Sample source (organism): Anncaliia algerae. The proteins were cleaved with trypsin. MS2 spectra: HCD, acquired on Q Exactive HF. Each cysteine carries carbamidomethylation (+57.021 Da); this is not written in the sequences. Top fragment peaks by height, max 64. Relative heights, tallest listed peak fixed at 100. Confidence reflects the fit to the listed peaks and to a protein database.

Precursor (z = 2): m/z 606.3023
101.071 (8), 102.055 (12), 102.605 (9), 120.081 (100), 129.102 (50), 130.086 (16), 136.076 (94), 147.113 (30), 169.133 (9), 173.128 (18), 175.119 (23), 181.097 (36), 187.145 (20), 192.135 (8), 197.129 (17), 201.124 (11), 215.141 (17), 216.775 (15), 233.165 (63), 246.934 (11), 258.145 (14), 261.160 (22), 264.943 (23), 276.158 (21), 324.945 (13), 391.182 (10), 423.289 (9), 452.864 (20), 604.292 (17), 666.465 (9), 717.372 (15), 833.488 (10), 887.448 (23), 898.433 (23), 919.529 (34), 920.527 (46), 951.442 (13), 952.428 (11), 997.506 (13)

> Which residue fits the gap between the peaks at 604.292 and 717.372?
The match is leucine or isoleucine (L/I): gap 113.080, residue mass 113.084.

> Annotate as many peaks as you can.
imm E 102.055, imm F 120.081, y1-H2O 129.102, y1-NH3 130.086, y1 147.113, a2 233.165, y2-H2O 258.145, b2 261.160, y2 276.158, y3 391.182, y5 604.292, y6 717.372, y8-CH4SO 887.448, y8 951.442

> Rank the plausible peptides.
- IFSM[+15.9949]LNVDEK - confident, 99%